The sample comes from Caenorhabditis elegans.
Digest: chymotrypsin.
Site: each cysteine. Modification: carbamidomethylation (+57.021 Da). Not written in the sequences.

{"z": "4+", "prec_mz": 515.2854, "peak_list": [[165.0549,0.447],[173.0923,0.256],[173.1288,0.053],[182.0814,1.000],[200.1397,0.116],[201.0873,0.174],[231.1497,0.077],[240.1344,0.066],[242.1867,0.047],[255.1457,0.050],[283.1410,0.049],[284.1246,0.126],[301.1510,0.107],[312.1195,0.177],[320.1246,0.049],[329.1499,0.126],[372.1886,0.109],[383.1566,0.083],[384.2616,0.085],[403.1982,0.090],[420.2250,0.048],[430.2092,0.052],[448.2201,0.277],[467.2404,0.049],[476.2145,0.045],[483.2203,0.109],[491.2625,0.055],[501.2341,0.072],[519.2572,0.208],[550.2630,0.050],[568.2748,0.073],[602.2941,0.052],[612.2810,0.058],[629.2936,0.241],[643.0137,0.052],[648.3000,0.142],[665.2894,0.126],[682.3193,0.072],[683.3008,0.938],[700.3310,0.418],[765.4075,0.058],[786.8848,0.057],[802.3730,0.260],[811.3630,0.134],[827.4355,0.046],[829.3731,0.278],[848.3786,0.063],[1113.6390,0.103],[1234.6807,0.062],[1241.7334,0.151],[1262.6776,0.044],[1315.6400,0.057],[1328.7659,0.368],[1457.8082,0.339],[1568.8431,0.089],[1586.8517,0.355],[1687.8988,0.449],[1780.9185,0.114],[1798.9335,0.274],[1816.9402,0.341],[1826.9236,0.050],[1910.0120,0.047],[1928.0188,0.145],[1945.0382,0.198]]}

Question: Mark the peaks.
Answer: 1113.6390 is y(9)+, 1241.7334 is y(10)+ +K, 1328.7659 is y(11)+ +S, 1457.8082 is y(12)+ +E, 1586.8517 is y(13)+ +E, 1687.8988 is y(14)+ +T, 1816.9402 is y(15)+ +E, 1945.0382 is y(16)+ +K, 242.1867 is b(2)+ +LK, 643.0137 is b(16)+++, 1568.8431 is y(13)-H2O+, 1798.9335 is y(15)-H2O+, 1928.0188 is y(16)-NH3+, 1910.0120 is b(16)-NH3+

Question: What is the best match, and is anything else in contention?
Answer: LKETEESKARVEREQLL
Certainty: confident, 99%
Other possibilities: none

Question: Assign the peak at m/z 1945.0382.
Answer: The peak at m/z 1945.0382 is assigned to y(16)+, which represents the last 16 residues (KETEESKARVEREQLL), charge 1+.

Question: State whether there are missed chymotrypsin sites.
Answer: Yes: after L1 and L16 (2 in all).